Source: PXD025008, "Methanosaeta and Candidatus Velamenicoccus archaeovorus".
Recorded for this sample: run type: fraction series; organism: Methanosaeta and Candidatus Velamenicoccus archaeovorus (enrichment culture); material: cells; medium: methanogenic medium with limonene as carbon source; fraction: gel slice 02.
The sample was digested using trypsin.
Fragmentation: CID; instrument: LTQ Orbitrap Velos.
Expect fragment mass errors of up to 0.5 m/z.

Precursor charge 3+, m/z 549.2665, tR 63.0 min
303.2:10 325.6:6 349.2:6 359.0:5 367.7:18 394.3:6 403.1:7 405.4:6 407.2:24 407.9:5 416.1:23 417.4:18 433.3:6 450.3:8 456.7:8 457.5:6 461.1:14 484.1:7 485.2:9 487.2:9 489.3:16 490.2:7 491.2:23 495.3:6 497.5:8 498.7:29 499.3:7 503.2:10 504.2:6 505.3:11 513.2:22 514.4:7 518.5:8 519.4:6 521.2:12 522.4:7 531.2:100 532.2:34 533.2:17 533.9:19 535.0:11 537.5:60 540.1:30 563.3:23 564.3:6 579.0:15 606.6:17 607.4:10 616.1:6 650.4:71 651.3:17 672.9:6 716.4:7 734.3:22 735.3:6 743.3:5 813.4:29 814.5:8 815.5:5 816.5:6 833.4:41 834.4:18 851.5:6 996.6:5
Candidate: QETLDM(ox)VYSFIQR, 0.99
PTMs: oxidation on M6 | Intensity explained: 37% | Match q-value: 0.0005
Assigned peaks: y5+ 650.4 | b7+ 833.4 | y6+ 813.4 | b8++ 498.7 | y6++ 407.2 | y4+ 563.3 | y3+ 416.1 | b6+ 734.3 | b6++ 367.7 | b7+ iso1 834.4 | y5+ iso1 651.3 | y8-H2O++ 521.2 | y2+ 303.2 | y6+ iso1 814.5 | y7++ 456.7 | y4+ iso1 564.3 | b6+ iso1 735.3